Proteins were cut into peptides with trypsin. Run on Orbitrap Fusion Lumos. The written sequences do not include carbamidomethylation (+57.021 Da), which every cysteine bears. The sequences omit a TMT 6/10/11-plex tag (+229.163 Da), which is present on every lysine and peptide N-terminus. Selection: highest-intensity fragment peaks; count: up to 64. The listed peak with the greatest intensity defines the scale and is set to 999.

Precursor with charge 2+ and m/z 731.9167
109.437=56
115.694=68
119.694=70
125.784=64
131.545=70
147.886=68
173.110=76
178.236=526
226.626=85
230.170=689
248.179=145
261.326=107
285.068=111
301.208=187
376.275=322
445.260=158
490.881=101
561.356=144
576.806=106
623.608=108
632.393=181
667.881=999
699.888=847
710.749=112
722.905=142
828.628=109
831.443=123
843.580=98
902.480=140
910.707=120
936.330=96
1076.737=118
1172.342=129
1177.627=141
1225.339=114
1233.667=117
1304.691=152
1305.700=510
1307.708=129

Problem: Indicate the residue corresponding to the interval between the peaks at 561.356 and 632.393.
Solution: Gap 71.037: alanine (A), residue mass 71.037.

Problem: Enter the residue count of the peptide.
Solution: It has 11 residues.

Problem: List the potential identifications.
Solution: AGSLGSEAGQK 0.99

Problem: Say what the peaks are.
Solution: 376.275 -> y1 | 561.356 -> y3 | 632.393 -> y4 | 301.208 -> b1 | 445.260 -> b3 | 831.443 -> b7 | 902.480 -> b8 | 230.170 -> whole tag

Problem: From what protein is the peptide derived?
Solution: NHERF family PDZ scaffold protein 2 (NHERF2, A0ABI7W9G7), residues 251 to 261.

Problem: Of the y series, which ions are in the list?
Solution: y1, y3 and y4.

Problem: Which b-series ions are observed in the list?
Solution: b1, b3, b7 and b8.

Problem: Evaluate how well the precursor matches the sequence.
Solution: Compared with the calculated m/z (731.9169), the error amounts to -0.3 ppm.